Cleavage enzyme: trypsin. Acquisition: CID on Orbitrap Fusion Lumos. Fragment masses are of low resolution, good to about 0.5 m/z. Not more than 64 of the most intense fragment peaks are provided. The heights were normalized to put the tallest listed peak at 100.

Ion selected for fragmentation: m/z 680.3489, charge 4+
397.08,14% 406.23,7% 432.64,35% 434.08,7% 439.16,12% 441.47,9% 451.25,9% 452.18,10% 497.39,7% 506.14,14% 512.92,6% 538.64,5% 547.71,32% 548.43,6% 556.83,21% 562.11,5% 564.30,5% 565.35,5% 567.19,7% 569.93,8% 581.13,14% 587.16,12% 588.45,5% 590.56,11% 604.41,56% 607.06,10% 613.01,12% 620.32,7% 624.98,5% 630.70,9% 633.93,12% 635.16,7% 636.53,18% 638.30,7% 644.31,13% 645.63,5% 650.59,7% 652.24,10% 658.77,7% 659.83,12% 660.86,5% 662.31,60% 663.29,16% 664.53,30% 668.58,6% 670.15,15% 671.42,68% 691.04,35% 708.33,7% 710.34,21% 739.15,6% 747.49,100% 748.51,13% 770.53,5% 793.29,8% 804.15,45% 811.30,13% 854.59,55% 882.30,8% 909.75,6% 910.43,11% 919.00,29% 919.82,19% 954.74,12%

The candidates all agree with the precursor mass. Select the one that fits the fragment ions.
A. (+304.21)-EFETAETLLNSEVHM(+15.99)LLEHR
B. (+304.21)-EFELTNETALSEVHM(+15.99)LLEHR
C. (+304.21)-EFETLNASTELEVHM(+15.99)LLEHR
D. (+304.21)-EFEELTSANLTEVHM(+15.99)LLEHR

Best fit: A

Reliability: confident, 99%
Peak labels: y10²⁺ 633.93; y11²⁺ +N 691.04; y12²⁺ +L 747.49; y13²⁺ +L 804.15; y14²⁺ +T 854.59; y15²⁺ +E 919.00; y16²⁺ +A 954.74; b1 +(+304.21)-E 434.08; b2 +F 581.13; b3 +E 710.34; b4 +T 811.30; b5 +A 882.30; b11²⁺ 770.53; b4-H2O 793.29